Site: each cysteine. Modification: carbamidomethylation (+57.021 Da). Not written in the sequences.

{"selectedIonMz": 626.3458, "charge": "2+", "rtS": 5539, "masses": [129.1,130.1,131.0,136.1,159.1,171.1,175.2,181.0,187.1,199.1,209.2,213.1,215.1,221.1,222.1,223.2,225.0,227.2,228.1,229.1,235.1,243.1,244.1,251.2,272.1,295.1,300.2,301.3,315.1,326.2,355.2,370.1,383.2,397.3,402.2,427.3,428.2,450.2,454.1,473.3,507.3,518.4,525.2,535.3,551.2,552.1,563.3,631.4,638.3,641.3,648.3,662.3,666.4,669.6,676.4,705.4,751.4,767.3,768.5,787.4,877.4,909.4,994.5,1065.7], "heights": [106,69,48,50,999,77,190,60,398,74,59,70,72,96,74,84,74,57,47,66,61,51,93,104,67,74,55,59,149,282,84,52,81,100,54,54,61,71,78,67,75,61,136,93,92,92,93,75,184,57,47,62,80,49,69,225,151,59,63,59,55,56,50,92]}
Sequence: SVAGWLLQAHLG - almost certain
Explained intensity: 27%
Bonds covered: 8 of 11
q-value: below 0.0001
From protein: Thiopurine S-methyltransferase (Tpmt) superfamily protein (MSMEG_2539, A0QVD8)
Position in protein: 215-226
Order not shown by the fragments: S1-V2, H10-G12
What each peak is: 187.1 b2; 326.2 y3; 638.3 y6; 751.4 y7; 315.1 b4; 525.2 y5; 397.3 y4; 1065.7 y10; 171.1 y2-H2O; 507.3 y5-H2O; 909.4 b9-NH3; 994.5 y9

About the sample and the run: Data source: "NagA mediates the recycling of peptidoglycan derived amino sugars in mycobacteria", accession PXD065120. The biological material was derived from Mycolicibacterium smegmatis. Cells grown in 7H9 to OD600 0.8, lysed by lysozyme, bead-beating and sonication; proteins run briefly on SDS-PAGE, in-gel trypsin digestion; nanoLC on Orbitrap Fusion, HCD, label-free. The sample: material: whole cells; medium: Middlebrook 7H9; time: mid-exponential phase (OD600 0.8); genotype: wild type. For digestion, trypsin was used. The instrument was Orbitrap Fusion. Fragment masses are of low resolution, good to about 0.5 m/z.